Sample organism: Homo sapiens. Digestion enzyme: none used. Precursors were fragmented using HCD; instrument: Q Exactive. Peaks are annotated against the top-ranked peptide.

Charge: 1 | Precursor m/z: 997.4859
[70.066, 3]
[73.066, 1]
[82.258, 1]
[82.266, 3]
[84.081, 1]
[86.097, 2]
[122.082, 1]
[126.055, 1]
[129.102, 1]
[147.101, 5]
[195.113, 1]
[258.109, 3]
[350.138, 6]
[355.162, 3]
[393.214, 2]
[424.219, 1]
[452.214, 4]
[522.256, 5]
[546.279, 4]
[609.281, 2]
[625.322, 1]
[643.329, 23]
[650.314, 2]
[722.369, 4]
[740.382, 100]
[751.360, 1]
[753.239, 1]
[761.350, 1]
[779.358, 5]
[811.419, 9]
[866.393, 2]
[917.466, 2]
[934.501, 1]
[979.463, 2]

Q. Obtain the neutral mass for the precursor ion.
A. M = (m/z − 1.00728) × 1 = 996.479 Da.

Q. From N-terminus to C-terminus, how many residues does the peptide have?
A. It has 10 residues.

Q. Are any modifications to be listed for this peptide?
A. Negative.

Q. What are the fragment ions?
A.
* 546.279 = y5
* 643.329 = y6
* 740.382 = y7
* 811.419 = y8
* 258.109 = b3
* 355.162 = b4
* 452.214 = b5
* 650.314 = b7
* 779.358 = b8
* 866.393 = b9
* 625.322 = y6-H2O
* 722.369 = y7-H2O
* 761.350 = b8-H2O
* 424.219 = a5
* 751.360 = a8
* 195.113 = internal PP
* 393.214 = internal PPPT
* 522.256 = internal PPPTE
* 70.066 = P immonium
* 86.097 = L/I immonium

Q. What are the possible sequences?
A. {"GEAPPPTESL": 0.99}

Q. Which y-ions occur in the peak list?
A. y5, y6, y7 and y8.

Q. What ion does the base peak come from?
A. m/z 740.382 is labelled y7, which refers to the last 7 residues (PPPTESL), charge 1+.

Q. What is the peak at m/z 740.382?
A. m/z 740.382 represents y7, namely the last 7 residues (PPPTESL), charge 1+.